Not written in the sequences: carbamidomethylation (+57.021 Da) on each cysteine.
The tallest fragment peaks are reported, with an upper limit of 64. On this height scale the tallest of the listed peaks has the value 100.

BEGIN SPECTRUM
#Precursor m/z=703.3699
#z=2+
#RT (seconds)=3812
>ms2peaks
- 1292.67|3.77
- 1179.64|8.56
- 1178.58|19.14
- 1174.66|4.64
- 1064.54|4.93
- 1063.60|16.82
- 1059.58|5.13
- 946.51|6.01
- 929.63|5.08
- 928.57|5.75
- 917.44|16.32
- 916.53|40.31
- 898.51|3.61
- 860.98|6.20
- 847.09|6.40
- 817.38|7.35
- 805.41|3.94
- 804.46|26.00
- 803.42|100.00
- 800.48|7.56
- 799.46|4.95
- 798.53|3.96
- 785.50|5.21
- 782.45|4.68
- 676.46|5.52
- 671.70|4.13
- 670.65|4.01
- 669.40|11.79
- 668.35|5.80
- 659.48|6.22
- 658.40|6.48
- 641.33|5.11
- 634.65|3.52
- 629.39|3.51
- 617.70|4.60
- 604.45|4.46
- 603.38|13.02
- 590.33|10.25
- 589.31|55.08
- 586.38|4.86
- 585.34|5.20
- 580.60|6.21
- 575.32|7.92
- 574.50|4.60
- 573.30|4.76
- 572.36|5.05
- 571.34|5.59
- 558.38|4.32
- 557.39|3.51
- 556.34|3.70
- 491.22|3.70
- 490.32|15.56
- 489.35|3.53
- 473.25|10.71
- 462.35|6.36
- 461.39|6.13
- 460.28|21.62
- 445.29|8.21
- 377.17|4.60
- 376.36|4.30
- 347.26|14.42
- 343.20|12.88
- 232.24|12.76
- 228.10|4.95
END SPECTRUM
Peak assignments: 232.24 -> y2 +GR, 347.26 -> y3 +D, 460.28 -> y4 +L, 589.31 -> y5 +E, 803.42 -> y7 +TL, 916.53 -> y8 +L, 1063.60 -> y9 +F, 1178.58 -> y10 +D, 1292.67 -> y11 +N, 228.10 -> b2 +LN, 343.20 -> b3 +D, 490.32 -> b4 +F, 603.38 -> b5 +L, 817.38 -> b7 +TL, 946.51 -> b8 +E, 1059.58 -> b9 +L, 1174.66 -> b10 +D, 571.34 -> y5-H2O, 785.50 -> y7-H2O, 898.51 -> y8-H2O, 473.25 -> b4-NH3, 585.34 -> b5-H2O, 799.46 -> b7-H2O, 800.48 -> b7-NH3, 928.57 -> b8-H2O, 462.35 -> a4, 575.32 -> a5, 461.39 -> y4 13C, 491.22 -> b4 13C, 590.33 -> y5 13C, 604.45 -> b5 13C, 804.46 -> y7 13C, 917.44 -> y8 13C, 1064.54 -> y9 13C, 1179.64 -> y10 13C
Possible sequences:
* LNDFLTLELDGR, 0.99
Chemical formula: C62H100N16O21 | Error: +0.3 ppm | Explained intensity: 77% | Bond coverage: 9 of 11 | Protein match: Retrotransposon hot spot (RHS) protein (TCDM_09676, V5BE07) | Protein positions: 219-230 | Species: Trypanosoma cruzi | Neutral mass: 1404.725 Da | Residues the ladder does not order: T6-L7, G11-R12

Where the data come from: This one is from Trypanosoma cruzi Dm28c. Affinity-purified proteins were run into 4–12% NuPAGE gel, silver-stained, excised and digested in-gel with trypsin; peptides were analysed by nano LC-MS/MS on C18 with an Orbitrap (data-dependent CID). Proteins were digested with trypsin. The spectra were recorded on LTQ Orbitrap XL ETD. Fragments were measured at unit resolution, so match them within 0.5 m/z.